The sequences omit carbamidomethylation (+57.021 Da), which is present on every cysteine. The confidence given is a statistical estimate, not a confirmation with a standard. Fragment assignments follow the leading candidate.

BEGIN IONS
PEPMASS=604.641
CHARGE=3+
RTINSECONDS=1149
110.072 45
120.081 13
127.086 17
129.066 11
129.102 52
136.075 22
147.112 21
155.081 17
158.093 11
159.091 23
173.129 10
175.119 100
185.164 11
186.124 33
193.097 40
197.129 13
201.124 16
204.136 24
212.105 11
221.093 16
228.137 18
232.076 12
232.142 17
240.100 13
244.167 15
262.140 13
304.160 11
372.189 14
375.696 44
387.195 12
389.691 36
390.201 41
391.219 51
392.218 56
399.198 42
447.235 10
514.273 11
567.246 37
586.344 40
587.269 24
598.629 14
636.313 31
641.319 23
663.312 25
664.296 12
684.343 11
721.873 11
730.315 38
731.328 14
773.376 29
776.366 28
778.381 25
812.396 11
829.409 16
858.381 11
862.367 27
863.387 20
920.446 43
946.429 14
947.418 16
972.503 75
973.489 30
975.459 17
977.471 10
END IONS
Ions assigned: y1 (175.12), y8 (972.50), b11-NH3 (920.45), y6 (776.37), b2 (155.08), a2 (127.09), y16++ (829.41), int. GEGK (372.19), parent-H2O+++ (598.63), y13++ (721.87), y2 (304.16), y1-NH3 (158.09), b3 (212.11)
First choice: GPGSAVGEGKPVLTEEER
Estimated probability: 0.90
Mods: none | Elemental formula: C76H126N22O29 | Theoretical neutral mass: 1810.9061 Da | Bonds covered: 7 of 17 | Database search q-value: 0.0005 | Precursor neutral mass: 1810.901 Da | Order not fixed by the main ion series: G1-P2, S4-A5, V6-K10, P11-V12, L13-E16

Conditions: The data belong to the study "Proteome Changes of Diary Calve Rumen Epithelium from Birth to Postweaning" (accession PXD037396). The sample comes from Bos taurus. Conditions of this sample: strain: Holstein; material: rumen epithelium. The protease here was trypsin. Instrument used: Q Exactive HF. Fragmentation used: HCD.